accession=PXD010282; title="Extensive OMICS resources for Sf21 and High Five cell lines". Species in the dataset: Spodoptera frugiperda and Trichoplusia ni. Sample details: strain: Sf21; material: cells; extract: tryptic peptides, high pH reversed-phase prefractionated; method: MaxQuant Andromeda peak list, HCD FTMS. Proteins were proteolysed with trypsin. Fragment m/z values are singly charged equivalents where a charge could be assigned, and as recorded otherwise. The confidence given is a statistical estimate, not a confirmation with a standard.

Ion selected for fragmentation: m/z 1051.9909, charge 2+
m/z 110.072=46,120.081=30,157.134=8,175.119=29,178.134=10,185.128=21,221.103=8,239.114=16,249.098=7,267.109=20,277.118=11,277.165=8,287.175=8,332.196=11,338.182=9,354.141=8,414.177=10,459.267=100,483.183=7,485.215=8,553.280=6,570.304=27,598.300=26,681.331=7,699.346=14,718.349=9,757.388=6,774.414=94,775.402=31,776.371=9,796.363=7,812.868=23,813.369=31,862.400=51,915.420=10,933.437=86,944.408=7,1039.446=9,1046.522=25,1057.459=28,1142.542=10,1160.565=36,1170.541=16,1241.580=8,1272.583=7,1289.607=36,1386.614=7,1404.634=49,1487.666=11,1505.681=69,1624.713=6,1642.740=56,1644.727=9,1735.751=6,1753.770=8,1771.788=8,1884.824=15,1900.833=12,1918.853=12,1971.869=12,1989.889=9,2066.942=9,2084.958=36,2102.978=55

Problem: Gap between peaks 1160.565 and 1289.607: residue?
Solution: Spacing 129.042 -> glutamate (E), residue mass 129.043.

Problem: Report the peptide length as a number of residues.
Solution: Residue count: 20.

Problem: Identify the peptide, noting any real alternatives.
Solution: IAFEHTDENIASGGSDGNIR (0.99)

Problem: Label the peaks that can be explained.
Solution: imm. H = 110.072; imm. F = 120.081; a2 = 157.134; y1 = 175.119; b2 = 185.128; int HT-H2O = 221.103; int HT = 239.114; int EH-H2O = 249.098; int EH = 267.109; int FE = 277.118; b3 = 332.196; int HTD = 354.141; int FEH = 414.177; y4 = 459.267; int EHTD = 483.183; int AFEH = 485.215; a5 = 570.304; b5 = 598.300; b6-H2O = 681.331; b6 = 699.346; y7 = 718.349; b7-H2O = 796.363; y16-H2O^2+ = 812.868; y16-NH3^2+ = 813.369; y9 = 862.400; y10-H2O = 915.420; y10 = 933.437; b9-H2O = 1039.446; y11 = 1046.522; b9 = 1057.459; a10 = 1142.542; y12 = 1160.565; b10 = 1170.541; b11 = 1241.580; y13-NH3 = 1272.583; y13 = 1289.607; y14-H2O = 1386.614; y14 = 1404.634; y15-H2O = 1487.666; y15 = 1505.681; y16 = 1642.740; b16 = 1644.727; y17-H2O = 1753.770; y17 = 1771.788; y18-H2O = 1900.833; y18 = 1918.853; y19-H2O = 1971.869; y19 = 1989.889; prec = 2102.978

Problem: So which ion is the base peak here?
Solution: The peak at m/z 459.267 comes from y4, that is, the last 4 residues (GNIR), charge 1+.